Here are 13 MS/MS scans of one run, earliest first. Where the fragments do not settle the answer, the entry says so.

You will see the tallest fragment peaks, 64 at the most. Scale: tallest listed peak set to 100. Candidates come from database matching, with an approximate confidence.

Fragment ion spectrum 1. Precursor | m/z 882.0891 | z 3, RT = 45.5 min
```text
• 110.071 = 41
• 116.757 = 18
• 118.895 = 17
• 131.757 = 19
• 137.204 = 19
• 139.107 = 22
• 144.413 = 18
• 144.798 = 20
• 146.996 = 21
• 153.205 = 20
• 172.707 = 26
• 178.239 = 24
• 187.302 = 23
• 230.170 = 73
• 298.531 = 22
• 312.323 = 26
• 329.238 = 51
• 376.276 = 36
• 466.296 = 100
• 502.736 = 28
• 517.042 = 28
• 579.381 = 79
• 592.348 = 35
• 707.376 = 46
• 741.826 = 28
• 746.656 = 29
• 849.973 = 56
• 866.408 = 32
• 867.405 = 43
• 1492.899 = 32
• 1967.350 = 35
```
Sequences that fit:
1. [+229.1629]-VHIPNDDAQFDASHC[+57.0215]DSEK[+229.1629] with an M+1 precursor, probability 0.90
Protein match: Histone-binding protein RBBP4-like N-terminal domain-containing protein (RBBP7, A0ABI7W2K5) | Organism: Felis catus | Neutral mass: 2643.245 Da (M+1 peak)
Identified fragments:
ion	m/z
imm H	110.071
cleaved tag	230.170
b1	329.238
y1	376.276
b2	466.296
y6++	502.736
b3	579.381
y3	592.348
y4	707.376
y5	867.405

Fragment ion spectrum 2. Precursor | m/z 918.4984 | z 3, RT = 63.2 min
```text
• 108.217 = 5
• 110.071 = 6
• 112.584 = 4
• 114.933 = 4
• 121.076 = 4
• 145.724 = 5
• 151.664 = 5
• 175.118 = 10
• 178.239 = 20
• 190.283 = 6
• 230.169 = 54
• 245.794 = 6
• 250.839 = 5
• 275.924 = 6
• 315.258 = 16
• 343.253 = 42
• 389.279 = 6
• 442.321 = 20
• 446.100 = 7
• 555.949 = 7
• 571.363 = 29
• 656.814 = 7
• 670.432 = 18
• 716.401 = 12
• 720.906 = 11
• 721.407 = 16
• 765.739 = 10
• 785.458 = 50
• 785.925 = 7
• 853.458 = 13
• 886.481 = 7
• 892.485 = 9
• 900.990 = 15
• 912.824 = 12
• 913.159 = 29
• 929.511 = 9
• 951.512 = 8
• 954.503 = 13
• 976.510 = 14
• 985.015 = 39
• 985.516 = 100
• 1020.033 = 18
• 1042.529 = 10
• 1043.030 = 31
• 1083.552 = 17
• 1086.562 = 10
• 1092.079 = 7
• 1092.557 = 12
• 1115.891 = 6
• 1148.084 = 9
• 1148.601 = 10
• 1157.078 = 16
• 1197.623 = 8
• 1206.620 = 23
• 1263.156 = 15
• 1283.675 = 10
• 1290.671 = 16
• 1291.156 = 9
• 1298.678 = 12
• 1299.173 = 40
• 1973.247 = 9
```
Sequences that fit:
1. [+229.1629]-LVEVN[+0.9840]GENVEK[+229.1629]ETHQQVVSR, probability 0.99
Protein match: Na(+)/H(+) exchange regulatory cofactor NHE-RF (SLC9A3R1, A0ABI8AF27) | Organism: Felis catus | Neutral mass: 2752.473 Da
Identified fragments:
ion	m/z
imm H	110.071
y1	175.118
cleaved tag	230.169
a1	315.258
b1	343.253
b2	442.321
b3	571.363
b4	670.432
y6	716.401
y10++	720.906
y10++ iso1	721.407
b5	785.458
y7	853.458
precursor-NH3+++	912.824
precursor-NH3+++ iso1	913.159
y8	954.503
y15-NH3++	976.510
y15++	985.015
y16++	1042.529
y9	1083.552

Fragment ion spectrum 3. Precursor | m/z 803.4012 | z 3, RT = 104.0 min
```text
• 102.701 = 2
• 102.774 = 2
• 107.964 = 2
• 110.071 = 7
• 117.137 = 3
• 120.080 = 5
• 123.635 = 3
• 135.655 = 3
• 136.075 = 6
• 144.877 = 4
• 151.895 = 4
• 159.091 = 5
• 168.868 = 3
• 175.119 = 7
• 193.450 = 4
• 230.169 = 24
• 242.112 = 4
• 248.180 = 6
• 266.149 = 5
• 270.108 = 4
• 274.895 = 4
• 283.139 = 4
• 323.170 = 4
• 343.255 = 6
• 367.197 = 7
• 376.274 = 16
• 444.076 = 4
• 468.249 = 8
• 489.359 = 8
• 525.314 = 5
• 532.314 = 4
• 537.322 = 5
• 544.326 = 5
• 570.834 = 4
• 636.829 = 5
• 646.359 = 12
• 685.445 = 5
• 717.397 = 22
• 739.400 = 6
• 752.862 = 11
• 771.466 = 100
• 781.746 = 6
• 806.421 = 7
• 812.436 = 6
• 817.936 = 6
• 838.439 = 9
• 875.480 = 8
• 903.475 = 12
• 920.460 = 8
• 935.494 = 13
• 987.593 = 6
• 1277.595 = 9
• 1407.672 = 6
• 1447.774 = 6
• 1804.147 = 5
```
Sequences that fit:
1. [+229.1629]-ISSEAWPPAGSC[+57.0215]PPSEPGPVR with an M+1 precursor, probability 0.90
Protein match: SH3 domain-containing protein (HCLS1, A0ABI7YSE6) | Organism: Felis catus | Neutral mass: 2407.182 Da (M+1 peak)
Identified fragments:
ion	m/z
imm W	159.091
y1	175.119
cleaved tag	230.169
internal-PPA	266.149
internal-PPAG	323.170
b1	343.255
y9++	468.249
y5	525.314
b4	646.359
b5	717.397
y15++	752.862
y8	838.439
a6	875.480
b6	903.475
y9	935.494
y14	1407.672

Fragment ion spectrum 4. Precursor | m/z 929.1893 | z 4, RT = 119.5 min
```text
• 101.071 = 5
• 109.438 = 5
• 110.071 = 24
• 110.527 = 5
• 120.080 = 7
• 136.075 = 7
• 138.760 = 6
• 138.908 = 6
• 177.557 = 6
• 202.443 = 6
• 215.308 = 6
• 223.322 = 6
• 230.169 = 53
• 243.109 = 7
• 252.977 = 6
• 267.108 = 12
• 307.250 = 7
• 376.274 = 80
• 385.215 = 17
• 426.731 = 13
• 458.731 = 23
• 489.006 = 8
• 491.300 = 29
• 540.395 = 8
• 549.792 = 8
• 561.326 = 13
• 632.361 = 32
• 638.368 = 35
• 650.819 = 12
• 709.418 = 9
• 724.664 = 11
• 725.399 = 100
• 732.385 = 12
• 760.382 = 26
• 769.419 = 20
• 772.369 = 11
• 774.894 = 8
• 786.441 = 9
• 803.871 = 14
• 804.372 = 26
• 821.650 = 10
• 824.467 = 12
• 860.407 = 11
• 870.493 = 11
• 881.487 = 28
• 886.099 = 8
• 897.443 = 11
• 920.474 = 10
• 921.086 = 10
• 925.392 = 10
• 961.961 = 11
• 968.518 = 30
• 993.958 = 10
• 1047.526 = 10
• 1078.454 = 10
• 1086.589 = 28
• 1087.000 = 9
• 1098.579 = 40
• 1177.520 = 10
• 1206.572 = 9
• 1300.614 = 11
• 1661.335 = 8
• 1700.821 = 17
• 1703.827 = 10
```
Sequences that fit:
1. [+229.1629]-MTVAHM[+15.9949]WFDNQIHEADTTENQSGVSFDK[+229.1629] with an M+1 precursor, probability 0.60
2. [+229.1629]-MTVAHM[+15.9949]WFDNQIHEADTTEN[+0.9840]QSGVSFDK[+229.1629], probability 0.10
3. [+229.1629]-MTVAHM[+15.9949]WFDN[+0.9840]QIHEADTTENQSGVSFDK[+229.1629], probability 0.05
Neutral mass: 3712.728 Da (M+1 peak)
Identified fragments (first sequence):
ion	m/z
imm Q	101.071
imm H	110.071
imm F	120.080
cleaved tag	230.169
internal-NQ	243.109
internal-HE	267.108
y1	376.274
b5++	385.215
b6++	458.731
y2	491.300
b3	561.326
b4	632.361
y3	638.368
b16+++	724.664
y4	725.399
b5	769.419
b11++	803.871
b11++ iso1	804.372
y5	824.467
b12++	860.407
y6	881.487
y7	968.518

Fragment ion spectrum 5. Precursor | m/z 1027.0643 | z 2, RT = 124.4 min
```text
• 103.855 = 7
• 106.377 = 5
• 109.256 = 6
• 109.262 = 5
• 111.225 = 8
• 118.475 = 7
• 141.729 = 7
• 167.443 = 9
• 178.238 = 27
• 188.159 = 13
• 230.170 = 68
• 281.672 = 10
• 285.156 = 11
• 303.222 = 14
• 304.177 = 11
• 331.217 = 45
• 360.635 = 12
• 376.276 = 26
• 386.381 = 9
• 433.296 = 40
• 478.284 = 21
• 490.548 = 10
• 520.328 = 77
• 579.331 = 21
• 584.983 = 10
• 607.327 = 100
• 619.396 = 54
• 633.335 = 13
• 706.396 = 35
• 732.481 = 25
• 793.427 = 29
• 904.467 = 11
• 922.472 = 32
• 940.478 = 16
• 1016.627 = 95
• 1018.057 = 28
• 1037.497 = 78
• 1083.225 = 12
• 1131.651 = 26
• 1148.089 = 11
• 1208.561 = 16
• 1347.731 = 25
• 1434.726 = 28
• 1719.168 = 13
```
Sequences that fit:
1. [+229.1629]-TFEVSEN[+0.9840]GNLIVSGK[+229.1629], probability 0.99
Protein match: Fatty acid synthase (FASN, A0ABI7YDG3) | Organism: Felis catus | Neutral mass: 2052.114 Da
Identified fragments:
ion	m/z
cleaved tag	230.170
internal-GNL	285.156
a1	303.222
b1	331.217
y1	376.276
y2	433.296
b2	478.284
y3	520.328
a3	579.331
b3	607.327
y4	619.396
b4	706.396
y5	732.481
b5	793.427
b6-H2O	904.467
b6	922.472
y8	1016.627
precursor-H2O++	1018.057
b7	1037.497
y9	1131.651
b9	1208.561
y11	1347.731
b11	1434.726

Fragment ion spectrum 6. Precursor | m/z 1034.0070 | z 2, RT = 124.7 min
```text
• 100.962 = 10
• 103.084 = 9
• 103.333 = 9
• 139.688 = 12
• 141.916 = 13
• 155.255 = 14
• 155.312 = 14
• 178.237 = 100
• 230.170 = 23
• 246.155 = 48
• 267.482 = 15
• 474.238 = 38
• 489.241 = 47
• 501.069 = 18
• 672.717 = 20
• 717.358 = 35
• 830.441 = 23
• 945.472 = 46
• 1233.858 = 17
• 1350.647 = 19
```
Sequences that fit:
1. [+229.1629]-EDGSVIDYELIDQDAR, probability 0.90
Protein match: Annexin (ANXA2, A0ABI8A2I2) | Organism: Felis catus | Neutral mass: 2065.999 Da
Identified fragments:
ion	m/z
cleaved tag	230.170
y2	246.155
b2	474.238
y4	489.241
b5	717.358
b6	830.441
b7	945.472
b10	1350.647

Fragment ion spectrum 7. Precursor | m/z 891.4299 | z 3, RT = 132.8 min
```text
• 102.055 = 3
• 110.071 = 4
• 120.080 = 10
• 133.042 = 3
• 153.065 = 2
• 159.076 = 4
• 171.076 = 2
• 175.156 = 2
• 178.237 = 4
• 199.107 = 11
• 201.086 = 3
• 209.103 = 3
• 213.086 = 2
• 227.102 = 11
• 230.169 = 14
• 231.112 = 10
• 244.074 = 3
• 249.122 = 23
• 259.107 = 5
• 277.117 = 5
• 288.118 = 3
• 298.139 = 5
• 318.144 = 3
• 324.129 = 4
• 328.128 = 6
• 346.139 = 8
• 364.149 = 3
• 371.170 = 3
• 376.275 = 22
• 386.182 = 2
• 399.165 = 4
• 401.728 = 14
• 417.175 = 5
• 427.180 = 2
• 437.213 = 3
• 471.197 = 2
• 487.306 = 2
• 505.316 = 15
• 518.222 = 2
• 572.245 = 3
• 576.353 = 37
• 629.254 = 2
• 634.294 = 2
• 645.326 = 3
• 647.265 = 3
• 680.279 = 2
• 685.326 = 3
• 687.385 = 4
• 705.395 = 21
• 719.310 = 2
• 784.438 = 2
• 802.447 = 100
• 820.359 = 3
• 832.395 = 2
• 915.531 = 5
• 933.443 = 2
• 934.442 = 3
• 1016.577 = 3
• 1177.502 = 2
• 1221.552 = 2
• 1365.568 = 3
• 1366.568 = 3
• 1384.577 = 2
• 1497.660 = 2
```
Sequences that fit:
1. EFSAETFTFHADLC[+57.0215]TLPEAEK[+229.1629], probability 0.90
Protein match: Albumin (ALB, P49064) | Organism: Felis catus | Neutral mass: 2671.268 Da
Identified fragments:
ion	m/z
a1	102.055
imm H	110.071
imm F	120.080
imm C(cam)	133.042
internal-SA	159.076
internal-PE-CO	199.107
internal-AE	201.086
internal-HA	209.103
internal-PE	227.102
cleaved tag	230.169
a2	249.122
b2-H2O	259.107
b2	277.117
internal-SAE	288.118
internal-PEA	298.139
internal-HAD	324.129
b3-H2O	346.139
b3	364.149
y1	376.275
internal-TFH	386.182
y5++	401.728
b4-H2O	417.175
internal-PEAE	427.180
internal-HADL	437.213
internal-FHAD	471.197
y2-H2O	487.306
y2	505.316
y3	576.353
b6-H2O	647.265
y4-H2O	687.385
y4	705.395
y5-H2O	784.438
y5	802.447
y6	915.531
y7	1016.577
b12-H2O	1365.568
b12-H2O iso1	1366.568

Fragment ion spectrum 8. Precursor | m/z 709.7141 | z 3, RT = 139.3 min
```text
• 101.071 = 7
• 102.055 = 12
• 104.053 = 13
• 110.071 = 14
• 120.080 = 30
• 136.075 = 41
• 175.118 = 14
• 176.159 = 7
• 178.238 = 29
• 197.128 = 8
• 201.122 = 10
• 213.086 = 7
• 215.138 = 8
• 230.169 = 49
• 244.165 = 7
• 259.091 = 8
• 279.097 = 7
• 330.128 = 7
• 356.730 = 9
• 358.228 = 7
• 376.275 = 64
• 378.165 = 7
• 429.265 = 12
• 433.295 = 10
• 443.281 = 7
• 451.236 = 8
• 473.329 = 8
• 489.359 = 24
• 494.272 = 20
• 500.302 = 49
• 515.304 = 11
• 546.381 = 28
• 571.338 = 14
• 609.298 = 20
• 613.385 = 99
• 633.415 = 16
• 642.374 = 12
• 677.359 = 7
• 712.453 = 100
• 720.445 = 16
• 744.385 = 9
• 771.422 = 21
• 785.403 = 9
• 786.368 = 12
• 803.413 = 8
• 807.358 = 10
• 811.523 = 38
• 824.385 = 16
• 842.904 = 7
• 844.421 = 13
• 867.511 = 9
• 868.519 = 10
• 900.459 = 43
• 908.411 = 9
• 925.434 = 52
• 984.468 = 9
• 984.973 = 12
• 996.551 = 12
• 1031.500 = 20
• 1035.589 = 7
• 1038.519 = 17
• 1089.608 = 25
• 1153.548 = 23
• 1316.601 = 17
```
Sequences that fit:
1. [+229.1629]-QAAIVVYDITNTDTFAR, probability 0.99
Protein match: RAB5C, member RAS oncogene family (A0ABI7YHM0) | Organism: Felis catus | Neutral mass: 2126.120 Da
Identified fragments:
ion	m/z
imm Q	101.071
imm F	120.080
imm Y	136.075
y1	175.118
internal-IT-H2O	197.128
internal-IT	215.138
cleaved tag	230.169
internal-YD	279.097
b1	358.228
internal-VYD	378.165
b2	429.265
y4	494.272
b3	500.302
y5	609.298
b4	613.385
b5	712.453
y7-NH3	807.358
b6	811.523
y7	824.385
y8-NH3	908.411
y8	925.434
y9	1038.519
b8	1089.608
y10	1153.548
y11	1316.601

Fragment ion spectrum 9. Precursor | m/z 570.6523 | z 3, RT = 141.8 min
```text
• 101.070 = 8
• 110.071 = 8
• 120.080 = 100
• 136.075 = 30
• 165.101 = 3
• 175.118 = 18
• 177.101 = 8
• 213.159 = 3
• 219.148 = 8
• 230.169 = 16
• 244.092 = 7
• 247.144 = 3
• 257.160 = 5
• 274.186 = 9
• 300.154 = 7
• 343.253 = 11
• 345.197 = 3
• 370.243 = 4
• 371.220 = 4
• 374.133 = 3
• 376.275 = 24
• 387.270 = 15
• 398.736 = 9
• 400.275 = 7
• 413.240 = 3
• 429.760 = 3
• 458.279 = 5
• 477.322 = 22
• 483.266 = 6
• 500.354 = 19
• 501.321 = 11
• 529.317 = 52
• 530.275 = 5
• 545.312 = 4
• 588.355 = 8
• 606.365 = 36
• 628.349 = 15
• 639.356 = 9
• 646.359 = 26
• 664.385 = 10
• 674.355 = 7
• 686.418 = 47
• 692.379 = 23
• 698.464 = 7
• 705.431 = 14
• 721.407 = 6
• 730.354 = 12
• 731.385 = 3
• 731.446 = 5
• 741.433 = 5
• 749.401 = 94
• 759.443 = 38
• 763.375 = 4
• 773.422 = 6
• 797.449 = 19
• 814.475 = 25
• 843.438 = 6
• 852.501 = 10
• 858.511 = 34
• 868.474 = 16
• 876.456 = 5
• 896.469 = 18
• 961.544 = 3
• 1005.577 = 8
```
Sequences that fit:
1. [+229.1629]-LGEYGFQN[+0.9840]ALLVR, probability 0.50
2. [+229.1629]-LGEYGFQN[+0.9840]ALIVR, probability 0.50
The sequence fits with Ile and with Leu.
Neutral mass: 1708.935 Da
Identified fragments (first sequence):
ion	m/z
imm Q	101.070
imm F	120.080
imm Y	136.075
y1	175.118
internal-LV	213.159
cleaved tag	230.169
internal-QN[+0.9840]	244.092
y2-NH3	257.160
y2	274.186
internal-N[+0.9840]AL	300.154
b1	343.253
y3-NH3	370.243
y3	387.270
b2	400.275
internal-N[+0.9840]ALL	413.240
y4	500.354
a3	501.321
b3	529.317
a4	664.385
y6	686.418
b4	692.379
a5	721.407
b5-H2O	731.385
b5	749.401
y7-NH3	797.449
y7	814.475
a6	868.474
b6	896.469
y8	961.544

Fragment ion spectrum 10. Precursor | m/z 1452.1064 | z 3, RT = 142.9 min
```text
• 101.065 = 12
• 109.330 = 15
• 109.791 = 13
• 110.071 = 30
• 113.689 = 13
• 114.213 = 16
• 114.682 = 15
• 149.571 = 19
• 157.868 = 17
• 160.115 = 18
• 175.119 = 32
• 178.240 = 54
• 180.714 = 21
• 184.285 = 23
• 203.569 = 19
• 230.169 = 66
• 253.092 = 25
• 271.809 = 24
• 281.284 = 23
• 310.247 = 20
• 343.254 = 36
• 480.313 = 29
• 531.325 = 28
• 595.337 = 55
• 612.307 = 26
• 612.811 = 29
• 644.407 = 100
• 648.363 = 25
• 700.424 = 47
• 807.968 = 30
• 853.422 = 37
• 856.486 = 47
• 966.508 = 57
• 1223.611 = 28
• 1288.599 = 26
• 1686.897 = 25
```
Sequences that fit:
1. [+229.1629]-LHDEEIQELQAQIQDQHVQIDVDVSK[+229.1629]PDLTAALR with an M+1 precursor, probability 0.80
Neutral mass: 4353.297 Da (M+1 peak)
Identified fragments:
ion	m/z
imm H	110.071
y1	175.119
cleaved tag	230.169
internal-HD	253.092
b1	343.254
b2	480.313
y5	531.325
b3	595.337
b8++	612.307
b8++ iso1	612.811
y6	644.407
y11++	700.424
b5	853.422
y8	856.486
b6	966.508
b8	1223.611

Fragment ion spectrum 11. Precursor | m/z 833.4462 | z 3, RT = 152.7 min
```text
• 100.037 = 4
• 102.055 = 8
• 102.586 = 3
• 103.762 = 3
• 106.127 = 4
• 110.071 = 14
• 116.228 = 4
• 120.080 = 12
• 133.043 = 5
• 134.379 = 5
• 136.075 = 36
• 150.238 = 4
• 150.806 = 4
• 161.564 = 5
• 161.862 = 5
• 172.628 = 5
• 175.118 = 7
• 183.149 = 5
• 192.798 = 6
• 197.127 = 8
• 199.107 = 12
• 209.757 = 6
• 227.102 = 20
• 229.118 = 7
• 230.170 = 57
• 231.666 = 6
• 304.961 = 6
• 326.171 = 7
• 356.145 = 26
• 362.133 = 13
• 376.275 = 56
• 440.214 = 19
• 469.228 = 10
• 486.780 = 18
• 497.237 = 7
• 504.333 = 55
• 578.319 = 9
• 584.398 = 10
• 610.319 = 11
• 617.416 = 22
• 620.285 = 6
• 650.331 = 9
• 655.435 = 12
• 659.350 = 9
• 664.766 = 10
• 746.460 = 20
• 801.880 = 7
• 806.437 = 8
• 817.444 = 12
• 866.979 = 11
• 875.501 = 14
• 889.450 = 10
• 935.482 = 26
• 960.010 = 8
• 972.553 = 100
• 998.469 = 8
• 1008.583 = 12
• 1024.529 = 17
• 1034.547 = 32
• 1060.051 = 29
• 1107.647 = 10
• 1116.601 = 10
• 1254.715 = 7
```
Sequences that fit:
1. LGPGGLDPVEVYESLPEELQK[+229.1629], probability 0.99
Protein match: Hsp90 co-chaperone Cdc37 (CDC37, A0ABI8AJE7) | Organism: Felis catus | Neutral mass: 2497.317 Da
Identified fragments:
ion	m/z
imm E	102.055
imm Y	136.075
internal-PV	197.127
internal-PE-CO	199.107
internal-PE	227.102
internal-LD	229.118
cleaved tag	230.170
internal-LDP	326.171
internal-PEE	356.145
y1	376.275
internal-PGGLD	440.214
internal-LPEE	469.228
y6++	486.780
y2	504.333
b7	610.319
y3	617.416
y4	746.460
b9	806.437
y5	875.501
b10	935.482
y6	972.553
b11	1034.547

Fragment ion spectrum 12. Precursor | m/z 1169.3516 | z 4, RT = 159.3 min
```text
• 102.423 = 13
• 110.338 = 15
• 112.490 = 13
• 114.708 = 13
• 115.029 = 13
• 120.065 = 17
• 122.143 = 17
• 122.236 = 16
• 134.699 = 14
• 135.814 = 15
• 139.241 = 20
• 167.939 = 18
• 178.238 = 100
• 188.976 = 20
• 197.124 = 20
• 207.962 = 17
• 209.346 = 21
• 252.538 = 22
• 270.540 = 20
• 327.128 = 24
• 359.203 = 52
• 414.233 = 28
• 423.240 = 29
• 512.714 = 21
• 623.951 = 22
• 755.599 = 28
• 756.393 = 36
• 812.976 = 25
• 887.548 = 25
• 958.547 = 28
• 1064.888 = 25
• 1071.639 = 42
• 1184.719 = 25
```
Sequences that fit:
1. [+229.1629]-THLYTLILNPDNSFEILVDQSVVNSGNLLNDM[+15.9949]TPSVNPSR with an M+2 precursor, probability 0.55
Neutral mass: 4673.377 Da (M+2 peak)
Identified fragments:
ion	m/z
internal-NPD	327.128
y3	359.203
b5-H2O++	414.233
b5++	423.240
y7	756.393
b6	958.547
b7	1071.639
b8	1184.719

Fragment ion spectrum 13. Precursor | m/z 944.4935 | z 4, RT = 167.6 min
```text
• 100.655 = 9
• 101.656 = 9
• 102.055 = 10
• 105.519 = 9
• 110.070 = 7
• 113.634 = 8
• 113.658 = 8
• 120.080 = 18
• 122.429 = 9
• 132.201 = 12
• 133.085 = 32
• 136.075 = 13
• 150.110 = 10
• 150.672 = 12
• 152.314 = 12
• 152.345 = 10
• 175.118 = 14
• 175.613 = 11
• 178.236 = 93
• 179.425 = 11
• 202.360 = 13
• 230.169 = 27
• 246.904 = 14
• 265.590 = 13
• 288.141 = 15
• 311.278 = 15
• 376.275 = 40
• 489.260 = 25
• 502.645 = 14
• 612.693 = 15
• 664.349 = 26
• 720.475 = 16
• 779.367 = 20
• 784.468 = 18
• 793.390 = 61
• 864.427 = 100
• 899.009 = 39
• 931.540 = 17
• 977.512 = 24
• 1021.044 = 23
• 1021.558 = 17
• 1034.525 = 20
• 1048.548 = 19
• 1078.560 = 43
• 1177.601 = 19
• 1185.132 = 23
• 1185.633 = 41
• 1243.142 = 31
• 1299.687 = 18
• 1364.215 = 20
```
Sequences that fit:
1. [+229.1629]-TAFDEAIAELDTLN[+0.9840]EDSYK[+229.1629]DSTLIMQLLR, probability 0.55
2. [+229.1629]-TAFDEAIAELDTLNEDSYK[+229.1629]DSTLIMQLLR with an M+1 precursor, probability 0.30
A deamidated peptide is hard to tell from a heavier isotope of the unmodified one.
Protein match: 14-3-3 protein theta (YWHAB, A0ABI7VTP6) | Organism: Felis catus | Neutral mass: 3773.945 Da
Identified fragments (first sequence):
ion	m/z
imm E	102.055
imm F	120.080
imm Y	136.075
y1	175.118
cleaved tag	230.169
b4	664.349
b5	793.390
b6	864.427
y13++	899.009
b7	977.512
y15++	1021.044
b8	1048.548
y16++	1078.560
b9	1177.601
y18++	1185.633
y19++	1243.142
y20++	1299.687
y21++	1364.215

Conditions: Species sampled: Felis catus. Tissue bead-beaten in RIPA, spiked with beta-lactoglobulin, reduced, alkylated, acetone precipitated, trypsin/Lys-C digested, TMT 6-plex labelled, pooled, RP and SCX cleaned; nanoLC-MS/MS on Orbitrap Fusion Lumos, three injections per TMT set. Conditions of this sample: material: kidney cortex. Digestion: trypsin. Measured on Orbitrap Fusion Lumos.